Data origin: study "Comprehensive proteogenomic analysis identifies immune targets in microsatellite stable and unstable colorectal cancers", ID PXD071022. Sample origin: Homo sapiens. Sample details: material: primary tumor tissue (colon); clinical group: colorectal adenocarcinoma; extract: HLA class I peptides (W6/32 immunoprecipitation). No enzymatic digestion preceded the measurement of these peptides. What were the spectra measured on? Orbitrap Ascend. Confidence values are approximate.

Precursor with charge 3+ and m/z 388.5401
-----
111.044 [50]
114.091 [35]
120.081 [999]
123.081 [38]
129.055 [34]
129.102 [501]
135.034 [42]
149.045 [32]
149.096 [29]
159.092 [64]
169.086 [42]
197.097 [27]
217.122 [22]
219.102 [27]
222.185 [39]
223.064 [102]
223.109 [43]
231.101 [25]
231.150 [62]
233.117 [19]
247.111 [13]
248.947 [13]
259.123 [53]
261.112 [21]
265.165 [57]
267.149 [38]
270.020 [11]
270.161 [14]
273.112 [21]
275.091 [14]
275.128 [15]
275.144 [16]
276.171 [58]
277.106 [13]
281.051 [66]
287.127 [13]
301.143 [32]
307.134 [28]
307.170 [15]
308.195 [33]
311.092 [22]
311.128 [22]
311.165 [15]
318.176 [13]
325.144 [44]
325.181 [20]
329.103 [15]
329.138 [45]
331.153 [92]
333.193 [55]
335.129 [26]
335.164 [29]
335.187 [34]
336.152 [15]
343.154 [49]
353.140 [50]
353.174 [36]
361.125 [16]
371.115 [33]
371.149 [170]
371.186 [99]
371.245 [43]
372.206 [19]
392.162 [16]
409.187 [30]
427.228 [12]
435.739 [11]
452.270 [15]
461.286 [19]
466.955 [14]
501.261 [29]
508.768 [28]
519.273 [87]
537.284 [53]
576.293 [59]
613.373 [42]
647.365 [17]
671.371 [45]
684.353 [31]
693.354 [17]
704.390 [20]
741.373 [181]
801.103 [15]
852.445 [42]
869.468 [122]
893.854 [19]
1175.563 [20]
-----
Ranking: {"FFKGFKWGF": "99%"}
Mods: none; Explained intensity: 41%; Backbone bonds with an ion: 7 of 8; Organism: Homo sapiens; Measured neutral mass: 1162.598 Da
Interpreted peaks: 223.11 (y2) | 409.19 (y3) | 537.28 (y4) | 684.35 (y5) | 741.37 (y6) | 371.19 (y6^2) | 869.47 (y7) | 508.77 (y8^2) | 519.27 (y4-H2O) | 852.45 (y7-NH3) | 267.15 (a2) | 333.19 (internal FKG) | 372.21 (internal KWG) | 461.29 (internal KGFK) | 120.08 (immonium F) | 159.09 (immonium W)